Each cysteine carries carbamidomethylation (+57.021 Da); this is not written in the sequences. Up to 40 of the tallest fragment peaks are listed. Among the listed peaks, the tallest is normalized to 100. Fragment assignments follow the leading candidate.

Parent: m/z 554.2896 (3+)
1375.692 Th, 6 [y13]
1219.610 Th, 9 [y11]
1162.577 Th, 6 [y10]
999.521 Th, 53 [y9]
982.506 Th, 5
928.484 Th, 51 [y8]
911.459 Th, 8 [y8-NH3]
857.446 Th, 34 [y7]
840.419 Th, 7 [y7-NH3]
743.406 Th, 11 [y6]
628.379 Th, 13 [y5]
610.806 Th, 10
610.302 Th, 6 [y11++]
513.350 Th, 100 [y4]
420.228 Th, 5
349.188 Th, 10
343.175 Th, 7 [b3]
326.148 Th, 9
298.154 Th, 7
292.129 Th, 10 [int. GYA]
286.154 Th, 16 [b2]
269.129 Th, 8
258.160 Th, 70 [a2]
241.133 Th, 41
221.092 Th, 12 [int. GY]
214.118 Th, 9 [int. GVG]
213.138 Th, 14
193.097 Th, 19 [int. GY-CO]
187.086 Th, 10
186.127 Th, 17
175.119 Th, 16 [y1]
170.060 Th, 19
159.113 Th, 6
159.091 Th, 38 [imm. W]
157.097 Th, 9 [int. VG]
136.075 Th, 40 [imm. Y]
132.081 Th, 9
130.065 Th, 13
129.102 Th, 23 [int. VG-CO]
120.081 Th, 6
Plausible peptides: {"WVGVGYAANDDPKIR": 0.90}
Modifications: none
Formula: C75H113N21O22
Theoretical neutral mass: 1659.8369 Da
Backbone bonds with an ion: 11 of 14
Source protein: 1,3-beta-glucanosyltransferase (SMACR_05105, A0A8S8ZMX4)
Location: 192-206
Measured neutral mass: 1659.847 Da

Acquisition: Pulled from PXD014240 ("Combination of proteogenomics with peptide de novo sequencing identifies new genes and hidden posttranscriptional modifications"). The analysed material came from Sordaria macrospora. Experimental condition: strain: R19027 (wild type); genotype: wild type; genome: PRJNA391581; material: mycelium; time: 7 days; medium: BMM liquid medium; method: trypsin digestion, pH 8. The protein sample was treated with trypsin for digestion.